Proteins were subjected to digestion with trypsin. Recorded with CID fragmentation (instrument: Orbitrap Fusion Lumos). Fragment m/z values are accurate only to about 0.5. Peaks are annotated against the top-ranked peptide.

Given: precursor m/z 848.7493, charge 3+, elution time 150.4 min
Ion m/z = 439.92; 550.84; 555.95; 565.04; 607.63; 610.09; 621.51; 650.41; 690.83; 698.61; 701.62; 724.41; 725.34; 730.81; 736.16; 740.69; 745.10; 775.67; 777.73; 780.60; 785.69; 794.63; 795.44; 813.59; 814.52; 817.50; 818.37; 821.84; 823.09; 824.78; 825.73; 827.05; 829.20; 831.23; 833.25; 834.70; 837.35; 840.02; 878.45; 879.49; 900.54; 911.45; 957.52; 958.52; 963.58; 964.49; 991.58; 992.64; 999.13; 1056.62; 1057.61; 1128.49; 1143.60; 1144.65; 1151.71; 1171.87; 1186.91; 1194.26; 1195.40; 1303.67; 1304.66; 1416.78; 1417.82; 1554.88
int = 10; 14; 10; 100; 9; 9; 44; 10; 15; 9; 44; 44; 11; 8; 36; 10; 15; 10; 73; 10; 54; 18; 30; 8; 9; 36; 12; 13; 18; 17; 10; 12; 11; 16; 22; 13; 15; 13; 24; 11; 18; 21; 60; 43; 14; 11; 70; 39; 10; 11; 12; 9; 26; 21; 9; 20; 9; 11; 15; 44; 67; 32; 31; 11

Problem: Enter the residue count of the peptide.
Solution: Residue count: 20.

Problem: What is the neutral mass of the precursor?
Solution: The neutral mass is 2543.226 Da, from (m/z − 1.00728) × 3.

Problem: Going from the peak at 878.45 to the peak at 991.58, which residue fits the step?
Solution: Gap 113.13: leucine or isoleucine (L/I), residue mass 113.08.

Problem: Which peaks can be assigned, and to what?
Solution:
y5	650.41
y6	813.59
y7	900.54
y8	957.52
y9	1056.62
y10	1143.60
y11	1303.67
y12	1416.78
y13^2+	777.73
y16^2+	911.45
b4	724.41
b6	878.45
b7	991.58
b8	1128.49
b8^2+	565.04
b9^2+	621.51
b10^2+	701.62
b11^2+	745.10
b12^2+	794.63
b13^2+	823.09
y6-H2O	795.44
b11-H2O^2+	736.16
a7	963.58
b4 isotope	725.34
b6 isotope	879.49
y8 isotope	958.52
b7 isotope	992.64
y10 isotope	1144.65
y12 isotope	1417.82

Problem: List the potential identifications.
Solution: [TMT6plex]-GYC[Carbamidomethyl]NPGIHLC[Carbamidomethyl]SVGSYTINFR
Conf.: 0.99

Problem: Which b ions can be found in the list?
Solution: b4, b6, b7, b8, b9, b10, b11, b12 and b13.